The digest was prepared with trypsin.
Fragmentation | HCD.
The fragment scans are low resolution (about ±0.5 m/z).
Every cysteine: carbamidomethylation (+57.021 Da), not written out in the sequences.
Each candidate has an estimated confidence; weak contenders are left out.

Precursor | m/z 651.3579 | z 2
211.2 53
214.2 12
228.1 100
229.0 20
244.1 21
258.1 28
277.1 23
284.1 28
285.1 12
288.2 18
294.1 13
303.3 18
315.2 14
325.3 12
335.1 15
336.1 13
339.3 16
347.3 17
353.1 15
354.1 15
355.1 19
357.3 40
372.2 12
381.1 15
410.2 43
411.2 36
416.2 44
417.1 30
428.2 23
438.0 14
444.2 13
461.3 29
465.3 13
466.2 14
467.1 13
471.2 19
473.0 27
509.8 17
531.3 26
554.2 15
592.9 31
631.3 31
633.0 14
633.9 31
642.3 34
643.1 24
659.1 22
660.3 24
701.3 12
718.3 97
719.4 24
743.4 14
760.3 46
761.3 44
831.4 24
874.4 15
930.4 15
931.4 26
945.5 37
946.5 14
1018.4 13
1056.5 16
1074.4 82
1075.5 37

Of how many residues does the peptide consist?
12 residues long.

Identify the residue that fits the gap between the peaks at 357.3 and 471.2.
The residue matching the gap of 113.9 is asparagine (N), residue mass 114.0.

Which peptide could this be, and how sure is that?
* VQENISGINTVK: firm, 99%

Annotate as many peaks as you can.
y3 +TVK at 347.3, y4 +N at 461.3, y6 +GI at 631.3, y7 +S at 718.3, y8 +I at 831.4, y8^2+ at 416.2, y9 +N at 945.5, y10 +E at 1074.4, b2 +VQ at 228.1, b3 +E at 357.3, b4 +N at 471.2, b10 at 1056.5, y4-17 at 444.2, b2-17 at 211.2, b3-18 at 339.3, precursor-18^2+ at 642.3, y7 iso1 at 719.4, y9 iso1 at 946.5, y10 iso1 at 1075.5